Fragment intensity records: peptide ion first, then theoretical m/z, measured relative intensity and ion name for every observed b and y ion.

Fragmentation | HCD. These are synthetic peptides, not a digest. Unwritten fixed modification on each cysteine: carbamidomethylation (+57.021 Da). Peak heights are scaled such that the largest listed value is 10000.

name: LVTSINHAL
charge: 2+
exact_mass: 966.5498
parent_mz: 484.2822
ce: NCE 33
mz: [132.102, 203.139, 213.160, 284.166, 314.207, 340.198, 378.206, 418.735, 454.241, 567.325, 654.357, 755.405, 836.462, 854.473]
rel: [400, 400, 7002, 600, 600, 5498, 200, 900, 3799, 1801, 3101, 10000, 300, 1100]
assignment: ["y1+", "y2+", "b2+", "y5++", "b3+", "y3+", "y7++", "b8++", "y4+", "y5+", "y6+", "y7+", "b8+", "y8+"]

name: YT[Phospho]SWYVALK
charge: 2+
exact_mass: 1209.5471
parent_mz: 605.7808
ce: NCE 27
mz: [147.113, 260.197, 331.234, 345.085, 390.226, 430.302, 432.117, 433.742, 593.366, 618.196, 779.445, 866.477, 1047.491]
rel: [2500, 1700, 3701, 2500, 300, 2200, 200, 100, 4500, 200, 5000, 10000, 1200]
assignment: ["y1+", "y2+", "y3+", "b2+", "y6++", "y4+", "b3+", "y7++", "y5+", "b4+", "y6+", "y7+", "y8+"]

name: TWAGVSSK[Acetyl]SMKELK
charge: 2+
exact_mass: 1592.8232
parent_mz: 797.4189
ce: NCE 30
mz: [147.113, 260.197, 288.134, 359.171, 389.239, 416.193, 515.261, 517.334, 540.292, 589.826, 602.293, 618.337, 648.375, 653.855, 667.824, 735.407, 746.895, 905.512, 992.544, 1079.577, 1178.645, 1235.666, 1306.703, 1334.641, 1447.725]
rel: [1500, 1600, 7798, 1801, 800, 2400, 700, 1000, 600, 200, 200, 1899, 700, 7100, 700, 1700, 1801, 1100, 2400, 10000, 1801, 6099, 8999, 1000, 500]
assignment: ["y1+", "y2+", "b2+", "b3+", "y3+", "b4+", "b5+", "y4+", "y9++", "y10++", "b6+", "y11++", "y5+", "y12++", "b12++", "y6+", "y13++", "y7+", "y8+", "y9+", "y10+", "y11+", "y12+", "b12+", "b13+"]

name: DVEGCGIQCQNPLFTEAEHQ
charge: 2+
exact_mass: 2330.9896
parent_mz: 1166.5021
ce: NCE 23
mz: [147.076, 284.135, 413.178, 484.215, 561.197, 613.258, 618.219, 714.305, 731.303, 801.354, 859.361, 861.374, 886.407, 966.422, 994.933, 1059.454, 1071.510, 1147.451, 1185.553, 1313.612, 1473.643, 1601.701]
rel: [700, 1500, 1400, 2300, 1400, 2700, 1700, 8501, 5000, 600, 3000, 4600, 1700, 1500, 6299, 3501, 10000, 1600, 3899, 1100, 2300, 900]
assignment: ["y1+", "y2+", "y3+", "y4+", "b5+", "y5+", "b6+", "y6+", "b7+", "y13++", "b8+", "y7+", "y15++", "y16++", "y17++", "y18++", "y9+", "b10+", "y10+", "y11+", "y12+", "y13+"]

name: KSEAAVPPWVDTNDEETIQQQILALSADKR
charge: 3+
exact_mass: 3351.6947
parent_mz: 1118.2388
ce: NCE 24
mz: [175.119, 303.214, 416.214, 487.251, 576.310, 586.320, 683.372, 685.891, 689.394, 760.431, 792.957, 873.515, 922.000, 986.599, 1087.058, 1114.658, 1144.572, 1242.716, 1335.672, 1370.775, 1384.198, 1433.733]
rel: [345, 1035, 172, 690, 690, 10000, 345, 172, 345, 517, 172, 517, 345, 345, 345, 345, 345, 345, 345, 345, 6035, 345]
assignment: ["y1+", "y2+", "b4+", "b5+", "y5+", "b6+", "b7+", "y12++", "y6+", "y7+", "y14++", "y8+", "y16++", "y9+", "y19++", "y10+", "y20++", "y11+", "y23++", "y12+", "y24++", "y25++"]

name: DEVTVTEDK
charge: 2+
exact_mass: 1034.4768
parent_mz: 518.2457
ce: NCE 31
mz: [147.113, 245.077, 262.140, 344.145, 391.182, 396.211, 445.193, 492.230, 591.298, 645.309, 692.346, 791.415]
rel: [1400, 10000, 1300, 900, 700, 200, 600, 3701, 2900, 100, 8901, 5498]
assignment: ["y1+", "b2+", "y2+", "b3+", "y3+", "y7++", "b4+", "y4+", "y5+", "b6+", "y6+", "y7+"]

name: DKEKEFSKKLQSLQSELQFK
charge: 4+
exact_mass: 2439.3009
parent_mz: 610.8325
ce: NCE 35
mz: [147.113, 244.129, 268.166, 294.181, 315.658, 373.172, 376.203, 389.193, 422.240, 432.709, 454.586, 483.596, 496.756, 501.267, 521.291, 535.324, 560.803, 563.977, 592.988, 604.340, 617.346, 630.309, 636.002, 647.354, 660.862, 664.366, 681.375, 690.053, 716.383, 724.891, 733.067, 751.398, 777.378, 781.433, 832.473, 845.462, 879.457, 888.978, 953.499, 992.541, 1079.573]
rel: [2400, 1700, 200, 5498, 400, 1899, 500, 600, 2500, 200, 300, 1000, 400, 900, 3000, 4800, 500, 1200, 200, 300, 700, 1000, 400, 500, 300, 3000, 1600, 200, 1801, 2600, 200, 10000, 600, 2100, 300, 700, 3601, 300, 500, 500, 300]
assignment: ["y1+", "b2+", "y4++", "y2+", "b5++", "b3+", "y6++", "b6++", "y3+", "b7++", "b11+++", "b12+++", "b8++", "b4+", "b13+++", "y4+", "b9++", "b14+++", "b15+++", "y15+++", "b10++", "b5+", "b16+++", "y16+++", "y11++", "y5+", "b11++", "y17+++", "b18+++", "b12++", "y18+++", "y6+", "b6+", "b13++", "y14++", "b14++", "y7+", "b15++", "b16++", "y8+", "y9+"]

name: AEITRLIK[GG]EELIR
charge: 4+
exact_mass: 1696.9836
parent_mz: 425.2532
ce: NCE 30
mz: [175.119, 201.087, 288.203, 401.287, 451.259, 499.975, 530.330, 571.320, 642.393, 659.372, 684.404, 692.917, 749.459, 797.488, 901.510]
rel: [3201, 4500, 3401, 4600, 1100, 600, 5200, 300, 2100, 7100, 2200, 10000, 500, 500, 1600]
assignment: ["y1+", "b2+", "y2+", "y3+", "y6++", "y11+++", "y4+", "b5+", "y9++", "y5+", "b6+", "y10++", "y11++", "b7+", "y6+"]

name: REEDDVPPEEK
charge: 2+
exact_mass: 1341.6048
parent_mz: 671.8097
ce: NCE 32
mz: [147.113, 276.155, 286.151, 372.662, 405.198, 415.194, 421.188, 502.251, 530.221, 599.304, 645.247, 698.372, 744.316, 813.399, 841.369, 1067.464, 1196.507]
rel: [1600, 2100, 200, 200, 100, 300, 600, 1899, 1300, 6602, 10000, 1500, 9399, 300, 900, 2700, 1300]
assignment: ["y1+", "y2+", "b2+", "b6++", "y3+", "b3+", "b7++", "y4+", "b4+", "y5+", "b5+", "y6+", "b6+", "y7+", "b7+", "b9+", "b10+"]

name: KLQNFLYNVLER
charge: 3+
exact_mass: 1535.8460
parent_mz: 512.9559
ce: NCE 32
mz: [175.119, 209.126, 242.186, 258.661, 304.162, 316.182, 370.245, 372.724, 397.214, 417.246, 484.288, 511.277, 516.314, 560.811, 630.357, 631.356, 744.440, 793.420, 906.504, 907.504, 1021.547, 1120.615]
rel: [3618, 213, 319, 213, 2554, 425, 745, 106, 213, 10000, 3191, 106, 4575, 213, 9043, 8726, 5107, 8193, 638, 1489, 1064, 106]
assignment: ["y1+", "y3++", "b2+", "y4++", "y2+", "b5++", "b3+", "b6++", "y6++", "y3+", "b4+", "b8++", "y4+", "b9++", "y5+", "b5+", "b6+", "y6+", "y7+", "b7+", "b8+", "b9+"]

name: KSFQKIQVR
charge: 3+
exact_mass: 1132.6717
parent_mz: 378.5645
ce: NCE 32
mz: [175.119, 216.134, 258.169, 274.187, 322.216, 386.245, 402.246, 459.780, 480.287, 491.261, 503.296, 515.330, 619.356, 643.425, 771.484]
rel: [4299, 200, 300, 2300, 800, 600, 9702, 1200, 100, 400, 3000, 10000, 1000, 8198, 3601]
assignment: ["y1+", "b2+", "y4++", "y2+", "y5++", "y6++", "y3+", "y7++", "b8++", "b4+", "y8++", "y4+", "b5+", "y5+", "y6+"]